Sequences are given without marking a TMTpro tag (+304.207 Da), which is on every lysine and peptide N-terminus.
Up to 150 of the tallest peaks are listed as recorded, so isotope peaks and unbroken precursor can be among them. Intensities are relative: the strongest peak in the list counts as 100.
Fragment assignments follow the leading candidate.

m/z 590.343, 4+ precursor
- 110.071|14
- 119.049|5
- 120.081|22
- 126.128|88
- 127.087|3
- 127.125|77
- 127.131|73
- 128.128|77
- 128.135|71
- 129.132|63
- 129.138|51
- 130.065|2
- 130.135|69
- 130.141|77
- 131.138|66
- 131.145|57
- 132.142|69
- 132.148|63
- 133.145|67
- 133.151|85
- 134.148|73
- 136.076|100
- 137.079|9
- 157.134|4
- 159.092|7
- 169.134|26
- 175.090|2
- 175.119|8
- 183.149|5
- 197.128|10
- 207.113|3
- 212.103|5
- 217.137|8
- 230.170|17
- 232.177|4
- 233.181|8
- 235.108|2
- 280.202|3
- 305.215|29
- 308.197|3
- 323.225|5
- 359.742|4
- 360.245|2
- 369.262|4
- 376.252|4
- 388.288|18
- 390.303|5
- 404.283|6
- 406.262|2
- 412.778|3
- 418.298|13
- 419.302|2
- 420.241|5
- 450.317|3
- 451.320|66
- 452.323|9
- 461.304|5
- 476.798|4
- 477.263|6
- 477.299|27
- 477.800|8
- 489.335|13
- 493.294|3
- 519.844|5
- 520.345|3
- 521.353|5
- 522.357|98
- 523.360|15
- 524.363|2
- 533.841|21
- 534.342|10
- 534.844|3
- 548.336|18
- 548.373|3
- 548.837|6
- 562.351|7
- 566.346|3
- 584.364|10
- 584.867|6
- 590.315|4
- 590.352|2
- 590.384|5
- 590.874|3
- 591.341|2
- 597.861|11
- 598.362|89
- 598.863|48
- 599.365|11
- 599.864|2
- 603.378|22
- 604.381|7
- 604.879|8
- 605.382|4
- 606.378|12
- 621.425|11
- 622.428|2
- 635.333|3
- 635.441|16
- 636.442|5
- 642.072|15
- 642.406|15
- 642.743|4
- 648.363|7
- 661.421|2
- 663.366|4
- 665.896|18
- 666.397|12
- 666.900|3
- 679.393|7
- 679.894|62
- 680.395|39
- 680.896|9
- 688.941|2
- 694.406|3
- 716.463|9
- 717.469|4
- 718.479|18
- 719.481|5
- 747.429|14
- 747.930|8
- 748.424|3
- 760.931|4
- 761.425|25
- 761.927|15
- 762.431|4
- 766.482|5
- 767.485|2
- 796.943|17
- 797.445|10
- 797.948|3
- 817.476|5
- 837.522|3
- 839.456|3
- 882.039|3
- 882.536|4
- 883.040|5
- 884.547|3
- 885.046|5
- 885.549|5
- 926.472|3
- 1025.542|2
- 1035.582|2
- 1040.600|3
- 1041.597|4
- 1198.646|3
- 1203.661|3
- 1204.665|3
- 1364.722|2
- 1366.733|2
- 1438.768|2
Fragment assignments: 451.320 y1, 522.357 y2, 635.441 y3, 766.482 y4, 837.522 y5, 369.262 b1 2+, 412.778 b2 2+, 477.299 b3 2+, 533.841 b4 2+, 598.362 b5 2+, 679.894 b6 2+, 761.425 b7 2+, 796.943 b8 2+, 207.113 int(YA-CO), 235.108 int(YA), 136.076 imm(Y), 305.215 whole tag, 126.128 reporter, 127.125 reporter, 127.131 reporter, 128.128 reporter, 128.135 reporter, 129.132 reporter, 129.138 reporter, 130.135 reporter, 130.141 reporter, 131.138 reporter, 131.145 reporter, 132.142 reporter, 132.148 reporter, 133.145 reporter, 133.151 reporter, 134.148 reporter, 137.079 imm(Y) 13C, 452.323 y1 13C, 477.800 b3 2+ 13C, 523.360 y2 13C, 524.363 y2 13C2, 534.342 b4 2+ 13C, 534.844 b4 2+ 13C2, 598.863 b5 2+ 13C, 599.365 b5 2+ 13C2, 599.864 b5 2+ 13C3, 636.442 y3 13C, 680.395 b6 2+ 13C, 680.896 b6 2+ 13C2, 761.927 b7 2+ 13C, 762.431 b7 2+ 13C2, 767.485 y4 13C, 797.445 b8 2+ 13C, 797.948 b8 2+ 13C2
Candidate: KSEIEYYAMLAK
Assignment confidence: 0.99
Chemical formula: C90[13C]21H179N17[15N]6O29S | Bonds covered: 11 of 11 | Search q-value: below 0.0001 | Protein's organism: Homo sapiens | Precursor neutral mass: 2357.343 Da | Order not shown by the fragments: none

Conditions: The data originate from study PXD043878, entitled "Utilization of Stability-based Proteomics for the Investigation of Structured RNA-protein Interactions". This sample is of Homo sapiens origin. Sample conditions: strain: LNCaP; material: nuclear lysate. Protease: trypsin. These are HCD spectra acquired on Orbitrap Exploris 480.